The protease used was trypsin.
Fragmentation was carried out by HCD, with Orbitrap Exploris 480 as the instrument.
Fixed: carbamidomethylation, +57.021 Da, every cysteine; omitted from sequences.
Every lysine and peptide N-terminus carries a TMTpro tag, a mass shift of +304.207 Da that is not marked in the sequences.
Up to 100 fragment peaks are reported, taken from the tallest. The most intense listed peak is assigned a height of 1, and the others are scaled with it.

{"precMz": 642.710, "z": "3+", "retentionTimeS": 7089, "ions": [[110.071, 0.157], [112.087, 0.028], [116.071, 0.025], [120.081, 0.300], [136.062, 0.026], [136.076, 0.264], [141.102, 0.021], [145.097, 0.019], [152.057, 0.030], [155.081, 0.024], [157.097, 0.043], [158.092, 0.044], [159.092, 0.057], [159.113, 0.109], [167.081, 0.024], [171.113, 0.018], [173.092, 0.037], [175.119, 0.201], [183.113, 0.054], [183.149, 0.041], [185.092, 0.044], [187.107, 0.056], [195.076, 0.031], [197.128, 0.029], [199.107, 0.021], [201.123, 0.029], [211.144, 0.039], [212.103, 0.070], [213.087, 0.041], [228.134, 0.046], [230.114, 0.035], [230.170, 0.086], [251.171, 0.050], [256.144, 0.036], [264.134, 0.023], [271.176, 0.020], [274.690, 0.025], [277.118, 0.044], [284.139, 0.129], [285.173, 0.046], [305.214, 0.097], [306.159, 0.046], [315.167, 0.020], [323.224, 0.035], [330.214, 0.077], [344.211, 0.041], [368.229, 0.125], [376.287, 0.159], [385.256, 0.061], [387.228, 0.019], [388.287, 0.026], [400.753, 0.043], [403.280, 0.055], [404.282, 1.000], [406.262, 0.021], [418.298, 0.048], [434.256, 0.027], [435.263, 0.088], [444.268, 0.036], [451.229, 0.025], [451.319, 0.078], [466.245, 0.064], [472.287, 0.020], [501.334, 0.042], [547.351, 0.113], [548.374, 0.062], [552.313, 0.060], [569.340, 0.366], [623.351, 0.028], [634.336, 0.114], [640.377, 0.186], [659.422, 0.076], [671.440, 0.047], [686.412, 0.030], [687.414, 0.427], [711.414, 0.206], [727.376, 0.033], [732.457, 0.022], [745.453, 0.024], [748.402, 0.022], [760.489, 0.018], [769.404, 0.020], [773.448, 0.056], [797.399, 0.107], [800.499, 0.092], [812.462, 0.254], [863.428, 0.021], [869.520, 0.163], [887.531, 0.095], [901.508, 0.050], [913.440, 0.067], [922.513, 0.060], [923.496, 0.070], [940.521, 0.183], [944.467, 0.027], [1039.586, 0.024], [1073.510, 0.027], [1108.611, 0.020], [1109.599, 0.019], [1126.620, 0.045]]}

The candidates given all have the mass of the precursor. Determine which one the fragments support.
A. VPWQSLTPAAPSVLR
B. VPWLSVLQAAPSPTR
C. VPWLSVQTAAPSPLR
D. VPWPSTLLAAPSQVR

Answer: C

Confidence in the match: 0.99
Peaks accounted for:
ion	m/z
imm R-NH3	112.09
internal TA-CO	145.10
internal TA-H2O	155.08
internal PS-CO	157.10
y1-NH3	158.09
imm W	159.09
internal SV-CO	159.11
internal PS-H2O	167.08
internal TA	173.09
y1	175.12
internal LS-H2O	183.11
internal PL-CO	183.15
internal PS	185.09
internal SV	187.11
internal LS	201.12
internal PL	211.14
internal QT-H2O	212.10
y4-NH3^2+	228.13
internal QT	230.11
internal PW-CO	256.14
y2-NH3	271.18
internal PW	284.14
y5^2+	285.17
cleaved tag	305.21
internal SVQ	315.17
y3-NH3	368.23
a1	376.29
y3	385.26
b1	404.28
y4	472.29
b2	501.33
y5-NH3	552.31
y5	569.34
y6-NH3	623.35
y6	640.38
a3	659.42
b3	687.41
y7	711.41
b4	800.50
y8	812.46
b5-H2O	869.52
b5	887.53
y9-H2O	922.51
y9-NH3	923.50
y9	940.52
y10	1039.59
y11-H2O	1108.61
y11-NH3	1109.60
y11	1126.62